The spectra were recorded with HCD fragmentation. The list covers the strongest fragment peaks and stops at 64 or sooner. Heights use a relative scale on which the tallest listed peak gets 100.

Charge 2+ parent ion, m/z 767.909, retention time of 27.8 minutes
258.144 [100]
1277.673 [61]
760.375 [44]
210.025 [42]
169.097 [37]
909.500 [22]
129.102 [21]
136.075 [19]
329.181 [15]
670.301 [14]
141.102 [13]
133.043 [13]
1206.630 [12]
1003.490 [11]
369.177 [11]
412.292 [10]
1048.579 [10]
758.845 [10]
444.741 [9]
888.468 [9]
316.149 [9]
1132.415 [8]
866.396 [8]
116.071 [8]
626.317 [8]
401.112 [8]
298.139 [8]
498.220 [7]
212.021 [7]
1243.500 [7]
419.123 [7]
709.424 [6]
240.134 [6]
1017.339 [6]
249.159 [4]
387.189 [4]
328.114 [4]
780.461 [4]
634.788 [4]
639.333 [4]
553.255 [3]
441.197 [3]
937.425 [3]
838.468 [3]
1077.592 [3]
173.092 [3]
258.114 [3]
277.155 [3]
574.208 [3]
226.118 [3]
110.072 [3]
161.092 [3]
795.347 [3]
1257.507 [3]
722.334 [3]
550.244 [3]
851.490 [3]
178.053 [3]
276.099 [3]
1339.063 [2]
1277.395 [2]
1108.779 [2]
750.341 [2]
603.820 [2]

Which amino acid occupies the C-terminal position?
A (alanine).

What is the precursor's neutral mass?
It comes to 1533.803 Da, via (m/z − 1.00728) × 2.

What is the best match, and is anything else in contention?
KVLAPAEEAPAEAPAA 0.99

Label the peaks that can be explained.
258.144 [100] y3
1277.673 [61] b13
760.375 [44] unassigned
210.025 [42] unassigned
169.097 [37] unassigned
909.500 [22] b9
129.102 [21] unassigned
136.075 [19] unassigned
329.181 [15] y4
670.301 [14] unassigned
141.102 [13] unassigned
133.043 [13] unassigned
1206.630 [12] b12
1003.490 [11] unassigned
369.177 [11] int. APAE
412.292 [10] b4
1048.579 [10] unassigned
758.845 [10] unassigned
444.741 [9] unassigned
888.468 [9] unassigned
316.149 [9] unassigned
1132.415 [8] unassigned
866.396 [8] unassigned
116.071 [8] unassigned
626.317 [8] y7
401.112 [8] unassigned
298.139 [8] int. PAE
498.220 [7] int. PAEEA
212.021 [7] unassigned
1243.500 [7] unassigned
419.123 [7] unassigned
709.424 [6] b7
240.134 [6] y3-H2O
1017.339 [6] unassigned
249.159 [4] unassigned
387.189 [4] unassigned
328.114 [4] unassigned
780.461 [4] unassigned
634.788 [4] unassigned
639.333 [4] b13²⁺
553.255 [3] unassigned
441.197 [3] unassigned
937.425 [3] y10-H2O
838.468 [3] b8
1077.592 [3] b11
173.092 [3] unassigned
258.114 [3] unassigned
277.155 [3] unassigned
574.208 [3] unassigned
226.118 [3] unassigned
110.072 [3] unassigned
161.092 [3] y2
795.347 [3] unassigned
1257.507 [3] unassigned
722.334 [3] unassigned
550.244 [3] unassigned
851.490 [3] unassigned
178.053 [3] unassigned
276.099 [3] unassigned
1339.063 [2] unassigned
1277.395 [2] unassigned
1108.779 [2] unassigned
750.341 [2] unassigned
603.820 [2] b12²⁺

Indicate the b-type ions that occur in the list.
b4, b7, b8, b9, b11, b12 and b13.

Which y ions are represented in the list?
y2, y3, y4 and y7.

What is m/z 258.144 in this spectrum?
At m/z 258.144: y3, corresponding to the last 3 residues (PAA), charge 1+.